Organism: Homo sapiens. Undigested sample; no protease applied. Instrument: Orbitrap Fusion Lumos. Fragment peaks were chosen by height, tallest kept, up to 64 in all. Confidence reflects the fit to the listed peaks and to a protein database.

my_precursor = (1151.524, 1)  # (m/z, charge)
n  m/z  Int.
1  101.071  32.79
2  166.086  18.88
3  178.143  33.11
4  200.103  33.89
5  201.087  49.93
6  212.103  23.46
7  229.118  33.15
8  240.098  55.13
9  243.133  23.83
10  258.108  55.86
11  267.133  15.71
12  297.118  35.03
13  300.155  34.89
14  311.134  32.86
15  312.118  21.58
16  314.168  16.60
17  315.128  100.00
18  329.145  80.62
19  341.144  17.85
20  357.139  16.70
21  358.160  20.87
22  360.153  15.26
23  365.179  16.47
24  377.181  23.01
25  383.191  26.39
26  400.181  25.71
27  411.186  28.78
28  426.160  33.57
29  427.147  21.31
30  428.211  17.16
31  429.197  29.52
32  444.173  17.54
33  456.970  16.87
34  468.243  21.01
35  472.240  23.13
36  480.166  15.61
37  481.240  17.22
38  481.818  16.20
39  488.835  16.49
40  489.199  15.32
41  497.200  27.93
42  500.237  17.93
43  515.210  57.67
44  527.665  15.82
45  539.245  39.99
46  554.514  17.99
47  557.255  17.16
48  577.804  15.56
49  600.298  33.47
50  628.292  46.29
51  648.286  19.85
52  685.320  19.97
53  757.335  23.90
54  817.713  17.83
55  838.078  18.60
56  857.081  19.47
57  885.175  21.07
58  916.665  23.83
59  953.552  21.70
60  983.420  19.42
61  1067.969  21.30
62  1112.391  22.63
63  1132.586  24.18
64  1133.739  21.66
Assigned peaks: 329.145 [b3], 515.210 [b5], 201.087 [b2], 628.292 [b6], 600.298 [a6], 101.071 [immonium Q], 497.200 [b5-H2O], 400.181 [b4], 757.335 [b7], 377.181 [y3-H2O], 166.086 [y1], 267.133 [y2]
Proposed sequence: AEQADLEQTF
Assignment confidence: firm
Modified residues: none
Elemental formula: C49H74N12O20
Theoretical neutral mass: 1150.5142 Da
Share of listed intensity explained: 25%
Bond coverage: 8 of 9
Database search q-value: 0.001
Source protein: Apoptosis inhibitor 5 (API5, Q9BZZ5)
Position in protein: 218-227
Precursor neutral mass: 1150.517 Da